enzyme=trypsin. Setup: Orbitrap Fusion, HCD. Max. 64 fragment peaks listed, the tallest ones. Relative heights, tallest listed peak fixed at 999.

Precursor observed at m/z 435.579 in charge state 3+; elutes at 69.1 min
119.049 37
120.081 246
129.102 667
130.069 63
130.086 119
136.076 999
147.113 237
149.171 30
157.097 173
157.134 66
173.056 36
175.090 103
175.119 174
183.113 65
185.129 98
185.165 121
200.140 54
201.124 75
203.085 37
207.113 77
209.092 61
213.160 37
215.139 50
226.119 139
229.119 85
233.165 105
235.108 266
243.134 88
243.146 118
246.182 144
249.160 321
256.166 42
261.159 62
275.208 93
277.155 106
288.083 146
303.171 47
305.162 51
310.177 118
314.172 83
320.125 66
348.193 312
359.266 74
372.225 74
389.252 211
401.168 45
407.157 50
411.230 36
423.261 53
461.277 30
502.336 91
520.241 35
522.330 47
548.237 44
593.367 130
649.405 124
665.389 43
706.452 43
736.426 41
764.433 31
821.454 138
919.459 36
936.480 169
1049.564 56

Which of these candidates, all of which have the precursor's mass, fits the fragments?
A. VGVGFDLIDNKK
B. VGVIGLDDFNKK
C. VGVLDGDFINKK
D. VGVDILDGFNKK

C - VGVLDGDFINKK.

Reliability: 0.99
Labelled peaks:
120.081  immonium F
129.102  a(2)
130.086  y(1)-NH3
147.113  y(1)
157.097  b(2)
256.166  b(3)
275.208  y(2)
288.083  internal DGD
320.125  internal GDF
372.225  y(3)-NH3
389.252  y(3)
401.168  internal LDGD
411.230  y(7) 2+
502.336  y(4)
649.405  y(5)
764.433  y(6)
821.454  y(7)
919.459  y(8)-NH3
936.480  y(8)
1049.564  y(9)